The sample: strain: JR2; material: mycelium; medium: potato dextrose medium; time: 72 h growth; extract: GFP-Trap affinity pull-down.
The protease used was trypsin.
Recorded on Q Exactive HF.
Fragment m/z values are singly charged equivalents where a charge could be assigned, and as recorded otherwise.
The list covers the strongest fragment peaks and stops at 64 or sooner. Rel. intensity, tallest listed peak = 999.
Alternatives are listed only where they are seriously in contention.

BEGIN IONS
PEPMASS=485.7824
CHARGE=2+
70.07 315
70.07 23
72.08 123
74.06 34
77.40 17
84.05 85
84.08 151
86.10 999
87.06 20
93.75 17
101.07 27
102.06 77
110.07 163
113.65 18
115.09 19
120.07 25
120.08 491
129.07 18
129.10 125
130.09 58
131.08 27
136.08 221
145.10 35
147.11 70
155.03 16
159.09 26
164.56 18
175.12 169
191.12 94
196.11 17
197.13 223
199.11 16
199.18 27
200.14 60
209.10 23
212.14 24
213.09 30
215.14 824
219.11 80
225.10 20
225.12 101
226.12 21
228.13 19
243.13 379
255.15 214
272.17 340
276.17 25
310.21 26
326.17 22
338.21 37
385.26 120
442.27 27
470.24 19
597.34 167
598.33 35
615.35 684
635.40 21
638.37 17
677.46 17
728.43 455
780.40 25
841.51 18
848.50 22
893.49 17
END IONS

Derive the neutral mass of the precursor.
The m/z less the proton mass (1.00728), all multiplied by 2, is 969.550 Da.

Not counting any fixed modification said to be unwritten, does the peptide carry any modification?
No.

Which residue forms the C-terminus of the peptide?
Arginine, i.e. R.

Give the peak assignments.
y1+ +R 175.12, y2+ +P 272.17, y3+ +L 385.26, y5+ +ET 615.35, y6+ +L 728.43, y7+ +L 841.51, b2+ +EL 243.13, y2-NH3+ 255.15, y5-H2O+ 597.34, b2-H2O+ 225.12, b3-H2O+ 338.21, a1+ 102.06, a2+ 215.14, P immonium 70.07, T immonium 74.06, E-H2O immonium 84.05, L/I immonium 86.10

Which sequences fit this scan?
* ELLETLPR, very high